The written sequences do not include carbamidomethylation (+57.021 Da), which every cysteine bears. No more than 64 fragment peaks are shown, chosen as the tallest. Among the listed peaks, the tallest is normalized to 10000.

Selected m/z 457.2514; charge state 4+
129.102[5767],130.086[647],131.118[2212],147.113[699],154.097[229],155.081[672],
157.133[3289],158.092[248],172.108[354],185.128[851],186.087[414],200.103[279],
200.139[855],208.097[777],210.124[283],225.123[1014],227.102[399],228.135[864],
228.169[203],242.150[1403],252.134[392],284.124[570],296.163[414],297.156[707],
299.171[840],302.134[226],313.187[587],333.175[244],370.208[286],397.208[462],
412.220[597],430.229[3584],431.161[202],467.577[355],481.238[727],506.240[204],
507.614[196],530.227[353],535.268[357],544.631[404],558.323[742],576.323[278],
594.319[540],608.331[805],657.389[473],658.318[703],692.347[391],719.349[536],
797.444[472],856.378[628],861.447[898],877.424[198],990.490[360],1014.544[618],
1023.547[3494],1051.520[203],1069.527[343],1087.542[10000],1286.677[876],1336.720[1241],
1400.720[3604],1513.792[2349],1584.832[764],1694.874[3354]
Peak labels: y1 +K (147.113), y3 +GE (333.175), y4 +P (430.229), y5 +K (558.323), y6 +V (657.389), y8 +GM[+15.9949] (861.447), y9 +E (990.490), y10 +P (1087.542), y12 +AK (1286.677), y13 +N (1400.720), y13³⁺ (467.577), y14 +L (1513.792), y15 +A (1584.832), b2 +LQ (242.150), b3 +A (313.187), y1-H2O (129.102), y1-NH3 (130.086), y4-H2O (412.220), y8-CH4SO (797.444), y10-CH4SO (1023.547), y10-H2O (1069.527), y10-H2O²⁺ (535.268), y13-CH4SO (1336.720), y13-NH3²⁺ (692.347), y16-H2O (1694.874), b2-NH3 (225.123), b3-NH3 (296.163), b6-NH3 (594.319), internal PG (155.081), internal AL-CO (157.133), internal NA-CO (158.092), internal QA-CO (172.108), internal AL (185.128), internal NA (186.087), internal QA (200.103), internal AK (200.139), internal PE (227.102), internal LN (228.135), internal VK (228.169), internal PEG (284.124), internal ALN (299.171), internal ALNA (370.208), internal PEGM[+15.9949] (431.161), internal PEGM[+15.9949]V (530.227), internal PEGM[+15.9949]VK (658.318)
Possible peptides:
1. LQALNAKPEGM[+15.9949]VKPGEK | very high
Molecular formula: C79H136N22O25S; Mass error: -0.2 ppm; Cleavages seen: 12 of 16; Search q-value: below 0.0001; Source protein: Sorting nexin MVP1 (SMACR_02076, A0A8S8ZVA5); Location: 690-706; Taxon: Sordaria macrospora; Precursor neutral mass: 1824.976 Da; Order not fixed by the main ion series: L1-Q2, A6-K7, G10-M11, G15-E16

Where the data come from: Organism: Sordaria macrospora. Experimental condition: strain: R19027 (wild type); genotype: wild type; genome: PRJNA391581; material: mycelium; time: 7 days; medium: BMM liquid medium; method: trypsin digestion, pH 8. Digestion was done with trypsin.